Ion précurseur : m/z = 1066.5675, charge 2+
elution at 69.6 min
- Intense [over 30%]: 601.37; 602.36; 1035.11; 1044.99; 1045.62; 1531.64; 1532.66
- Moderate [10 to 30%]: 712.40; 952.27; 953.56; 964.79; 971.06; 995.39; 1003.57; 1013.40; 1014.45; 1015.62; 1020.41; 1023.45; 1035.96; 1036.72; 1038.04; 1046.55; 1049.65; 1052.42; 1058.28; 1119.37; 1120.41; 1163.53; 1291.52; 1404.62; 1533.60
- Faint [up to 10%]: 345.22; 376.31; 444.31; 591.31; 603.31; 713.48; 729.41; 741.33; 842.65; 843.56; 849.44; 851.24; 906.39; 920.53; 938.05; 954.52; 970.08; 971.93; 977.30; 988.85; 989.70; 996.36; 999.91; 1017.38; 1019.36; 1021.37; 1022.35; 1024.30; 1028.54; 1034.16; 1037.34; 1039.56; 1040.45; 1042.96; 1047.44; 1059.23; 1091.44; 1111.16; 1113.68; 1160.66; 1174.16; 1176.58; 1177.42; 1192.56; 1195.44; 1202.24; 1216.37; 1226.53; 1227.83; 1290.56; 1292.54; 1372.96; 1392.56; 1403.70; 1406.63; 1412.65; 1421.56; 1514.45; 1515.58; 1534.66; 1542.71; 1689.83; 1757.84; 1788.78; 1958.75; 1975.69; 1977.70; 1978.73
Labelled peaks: b1 345.22, y1 376.31, b2 444.31, b3 591.31, y4 601.37, y5-NH3 712.40, y5-NH3 M+1 713.48, y5 729.41, b5 906.39, b6-NH3 1003.57, y8 1013.40, b6 1020.41, b6 M+1 1021.37, p-NH3(2+) 1058.28, a7 1091.44, b7 1119.37, b7 M+1 1120.41, b8 1176.58, y10 1226.53, b9 1290.56, b10 1403.70, b11 1531.64
Sequence: (tmt)-DVFSC(nem)NVGNLQPGAK(tmt)
Reliability: firm, 99%
Calculated monoisotopic mass: 2131.1138 Da | Error: +3.1 ppm | Protein: von Willebrand factor A domain-containing protein 5A (Vwa5a, Q99KC8) | Location: 108-122 | Measured neutral mass: 2131.120 Da | Residues the ladder does not order: S4-C5, P12-A14

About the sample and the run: Derived from Mus musculus. Cleaved with trypsin. Acquisition: CID on LTQ Orbitrap Velos. The fragment scans are low resolution (about ±0.5 m/z).